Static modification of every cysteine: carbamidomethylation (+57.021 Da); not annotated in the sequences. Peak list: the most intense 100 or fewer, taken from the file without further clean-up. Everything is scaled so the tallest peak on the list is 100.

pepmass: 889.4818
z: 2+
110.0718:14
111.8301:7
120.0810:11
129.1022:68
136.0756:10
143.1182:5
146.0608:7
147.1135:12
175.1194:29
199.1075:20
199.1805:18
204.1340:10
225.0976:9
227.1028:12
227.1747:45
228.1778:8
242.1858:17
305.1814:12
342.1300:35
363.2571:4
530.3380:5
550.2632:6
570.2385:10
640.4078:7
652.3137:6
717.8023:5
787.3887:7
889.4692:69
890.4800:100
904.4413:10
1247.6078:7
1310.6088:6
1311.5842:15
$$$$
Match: ILLKGDNITLM(ox)MNTGK, fairly high, 85%
PTMs: oxidation on M11
Molecular formula: C76H136N20O24S2
Theoretical neutral mass: 1776.9478 Da
Precursor mass error: +0.7 ppm
Matched intensity: 32%
Bonds covered: 7 of 15
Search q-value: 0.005
Measured neutral mass: 1776.949 Da
Ion assignments:
129.10  y1-H2O
147.11  y1
199.18  a2
204.13  y2
227.17  b2
228.18  b2+i
305.18  y3
550.26  y5
640.41  b6
1310.61  y12

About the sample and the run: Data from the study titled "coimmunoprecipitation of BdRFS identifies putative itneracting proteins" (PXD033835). Organism(s): Brachypodium distachyon. Experimental condition: material: leaf; health: healthy; extract: co-immunoprecipitation eluate, in-gel trypsin digest. Digestion protease: trypsin. Measured on Q Exactive HF. The peak lists were processed by MaxQuant, which moves fragments of known charge to their 1+ m/z.